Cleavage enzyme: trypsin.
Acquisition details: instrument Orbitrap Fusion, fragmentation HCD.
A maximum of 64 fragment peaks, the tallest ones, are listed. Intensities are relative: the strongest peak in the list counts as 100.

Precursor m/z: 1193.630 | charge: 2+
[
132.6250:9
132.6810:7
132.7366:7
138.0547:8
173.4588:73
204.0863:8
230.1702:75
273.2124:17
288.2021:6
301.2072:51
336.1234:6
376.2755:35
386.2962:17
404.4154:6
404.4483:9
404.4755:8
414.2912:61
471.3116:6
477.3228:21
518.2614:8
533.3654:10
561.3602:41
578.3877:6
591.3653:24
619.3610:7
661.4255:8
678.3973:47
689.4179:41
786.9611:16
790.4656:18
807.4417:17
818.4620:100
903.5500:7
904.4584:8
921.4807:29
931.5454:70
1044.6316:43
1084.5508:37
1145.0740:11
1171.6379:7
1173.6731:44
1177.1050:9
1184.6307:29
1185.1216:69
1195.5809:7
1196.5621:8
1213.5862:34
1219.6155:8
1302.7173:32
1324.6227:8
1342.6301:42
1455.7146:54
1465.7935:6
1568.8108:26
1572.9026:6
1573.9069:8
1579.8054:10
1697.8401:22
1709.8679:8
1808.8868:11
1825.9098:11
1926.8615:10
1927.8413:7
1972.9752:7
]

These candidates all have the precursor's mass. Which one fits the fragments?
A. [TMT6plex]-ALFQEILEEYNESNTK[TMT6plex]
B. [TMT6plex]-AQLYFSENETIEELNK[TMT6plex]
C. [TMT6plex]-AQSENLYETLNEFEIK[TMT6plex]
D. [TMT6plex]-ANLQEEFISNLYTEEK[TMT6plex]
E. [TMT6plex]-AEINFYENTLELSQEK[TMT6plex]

A fits best. Ion matches (b and y): 24 for A, 2 for B, 2 for C, 2 for D and 2 for E.

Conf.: 99%
Identified fragments:
mz,ion
230.1702,tag ion
273.2124,a1
301.2072,b1
376.2755,y1
386.2962,a2
414.2912,b2
477.3228,y2
518.2614,internal LFQE
533.3654,a3
561.3602,b3
591.3653,y3
661.4255,a4
678.3973,y4
689.4179,b4
790.4656,a5
807.4417,y5
818.4620,b5
903.5500,a6
904.4584,y6-NH3
921.4807,y6
931.5454,b6
1044.6316,b7
1084.5508,y7
1173.6731,b8
1184.6307,precursor-H2O++
1185.1216,precursor-NH3++
1195.5809,y8-H2O
1196.5621,y8-NH3
1213.5862,y8
1302.7173,b9
1324.6227,y9-H2O
1342.6301,y9
1455.7146,y10
1568.8108,y11
1579.8054,b11
1697.8401,y12
1808.8868,y13-NH3
1825.9098,y13
1972.9752,y14